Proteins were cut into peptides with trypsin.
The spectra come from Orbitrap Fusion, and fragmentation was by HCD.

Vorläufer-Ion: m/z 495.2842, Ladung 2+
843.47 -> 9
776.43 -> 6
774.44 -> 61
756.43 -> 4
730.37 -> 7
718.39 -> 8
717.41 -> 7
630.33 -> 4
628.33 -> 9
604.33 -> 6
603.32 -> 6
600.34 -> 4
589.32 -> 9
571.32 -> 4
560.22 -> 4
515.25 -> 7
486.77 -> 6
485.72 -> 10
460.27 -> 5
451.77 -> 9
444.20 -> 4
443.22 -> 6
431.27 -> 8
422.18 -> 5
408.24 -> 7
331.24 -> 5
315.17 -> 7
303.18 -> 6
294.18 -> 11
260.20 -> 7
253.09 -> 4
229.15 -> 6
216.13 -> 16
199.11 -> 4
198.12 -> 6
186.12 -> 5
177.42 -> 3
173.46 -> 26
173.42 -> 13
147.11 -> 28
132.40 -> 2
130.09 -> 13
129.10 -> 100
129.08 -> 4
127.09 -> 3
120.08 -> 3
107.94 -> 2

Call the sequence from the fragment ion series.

Precursor neutral mass is 988.554 Da (m/z 495.2842, charge state 2+).

y series, C-terminal end first, starting from the mass of water plus a proton (19.018):
y1 147.11: +128.09 = K
y2 260.20: +113.09 = L/I
y3 331.24: +71.04 = A
y4 460.27: +129.03 = E
y5 589.32: +129.05 = E
y6 717.41: +128.09 = K
y7 774.44: +57.03 = G
Gap from the last y ion to MH+: 215.12 = perhaps K + S (order unknown)

b series, N-terminal end first, starting from the mass of a proton (1.007):
b2 216.13: +215.12 = perhaps K + S (order unknown)
b? 730.37: +514.24 = a gap, left open
b? 843.47: +113.10 = L/I
What remains between the final b ion and the whole peptide (MH+, less water)? 128.08 = K

So far the sequence reads <gap 215.12>GKEEALK, with masses in place of the unread parts. Mass does not tell L from I, so L stands for either.

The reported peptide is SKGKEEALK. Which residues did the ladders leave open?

215.12 Da is SK, whose residues add up to 215.127.
The peptide's calculated mass is 988.555 Da.

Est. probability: 99%
Peaks accounted for: 129.10 (y1-18), 130.09 (y1-17), 147.11 (y1), 186.12 (internal-KG), 198.12 (b2-18), 199.11 (b2-17), 216.13 (b2), 260.20 (y2), 331.24 (y3), 451.77 (y8(2+)), 460.27 (y4), 486.77 (prec-17(2+)), 571.32 (y5-18), 589.32 (y5), 717.41 (y6), 730.37 (b7), 756.43 (y7-18), 774.44 (y7), 843.47 (b8)